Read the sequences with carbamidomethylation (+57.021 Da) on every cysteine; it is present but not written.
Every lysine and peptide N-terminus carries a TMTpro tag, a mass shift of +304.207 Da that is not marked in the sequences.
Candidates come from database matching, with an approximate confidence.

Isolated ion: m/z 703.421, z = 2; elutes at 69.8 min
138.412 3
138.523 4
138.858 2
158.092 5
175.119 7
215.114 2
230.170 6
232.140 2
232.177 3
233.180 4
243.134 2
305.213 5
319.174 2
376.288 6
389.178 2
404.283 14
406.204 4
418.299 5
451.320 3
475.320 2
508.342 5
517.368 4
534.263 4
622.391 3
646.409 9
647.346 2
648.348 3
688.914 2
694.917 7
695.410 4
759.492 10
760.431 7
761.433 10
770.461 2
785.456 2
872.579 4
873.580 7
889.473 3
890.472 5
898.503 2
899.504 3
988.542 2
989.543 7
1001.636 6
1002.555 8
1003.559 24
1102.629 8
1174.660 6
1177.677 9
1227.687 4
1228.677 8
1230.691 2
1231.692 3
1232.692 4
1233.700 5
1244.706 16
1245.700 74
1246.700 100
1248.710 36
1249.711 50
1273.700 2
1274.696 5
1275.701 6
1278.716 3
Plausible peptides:
1. VLELIQSSGR | near certain
Chemical formula: C55[13C]7H109N15[15N]2O19 | Bonds covered: 9 of 9 | From protein: UMP-CMP kinase 2, mitochondrial (Cmpk2, Q3U5Q7) | Position in protein: 438-447 | Organism: Mus musculus | Neutral mass: 1404.827 Da | Order taken from the database: none
Peak assignments: y1-NH3 at 158.092, y1 at 175.119, y2-NH3 at 215.114, y2 at 232.140, intact tag at 305.213, y3 at 319.174, a1 at 376.288, y4-NH3 at 389.178, b1 at 404.283, y4 at 406.204, b2 at 517.368, y5 at 534.263, b3 at 646.409, y6 at 647.346, b4 at 759.492, y7 at 760.431, b5 at 872.579, y8 at 889.473, y9 at 1002.555

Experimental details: Sampled organism(s): Mus musculus. Protease: trypsin. Fragmentation method: HCD.